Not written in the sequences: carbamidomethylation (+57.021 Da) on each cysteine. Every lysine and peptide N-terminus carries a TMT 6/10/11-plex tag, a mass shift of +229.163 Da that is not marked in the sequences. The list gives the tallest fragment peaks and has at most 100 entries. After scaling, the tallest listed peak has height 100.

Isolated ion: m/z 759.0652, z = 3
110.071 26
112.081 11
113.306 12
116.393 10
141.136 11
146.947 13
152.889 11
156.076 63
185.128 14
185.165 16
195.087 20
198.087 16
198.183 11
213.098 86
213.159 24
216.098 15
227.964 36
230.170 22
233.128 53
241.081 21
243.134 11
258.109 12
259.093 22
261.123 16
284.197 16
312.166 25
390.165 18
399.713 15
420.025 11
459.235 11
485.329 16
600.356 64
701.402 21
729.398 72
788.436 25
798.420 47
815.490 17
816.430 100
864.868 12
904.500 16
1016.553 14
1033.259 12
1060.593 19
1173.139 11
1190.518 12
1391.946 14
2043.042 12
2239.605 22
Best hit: VGVDESPYENTLVLAFVGH
Confidence in the match: 90%
Not ruled out: nothing close
Elemental formula: C101[13C]4H160N23[15N]O32 | Theoretical neutral mass: 2274.1735 Da | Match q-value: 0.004 | Protein: DNA damage-binding protein 1 (pic, Q9XYZ5) | Residues: 413-431 | Neutral mass: 2274.174 Da | Order not fixed by the main ion series: V1-V3, P7-A15
Peak identities: y(1) (156.076), y(2) (213.098), y(3) (312.166), y(4) (459.235), b(3) (485.329), b(4) (600.356), b(5) (729.398), b(6) (816.430), y(2)-18 (195.087), b(6)-18 (798.420), a(5) (701.402), a(6) (788.436), internal LA (185.128), internal LV-28 (185.165), internal NT-18 (198.087), internal LV (213.159), internal NT (216.098), internal PY-28 (233.128), internal PY (261.123), internal VLA (284.197), internal PYE (390.165), immonium H (110.071), tag ion (230.170)

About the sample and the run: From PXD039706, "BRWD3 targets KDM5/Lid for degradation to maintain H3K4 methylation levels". Taxon: Drosophila melanogaster. Recorded for this sample: material: embryos; time: 18-24 h after egg laying; extract: anti-HA immunoprecipitation; mixed conditions: BRWD3-HA IP and Oregon-R control IP, 3 replicates each. Digestion protease: trypsin. Setup: Orbitrap Fusion, HCD.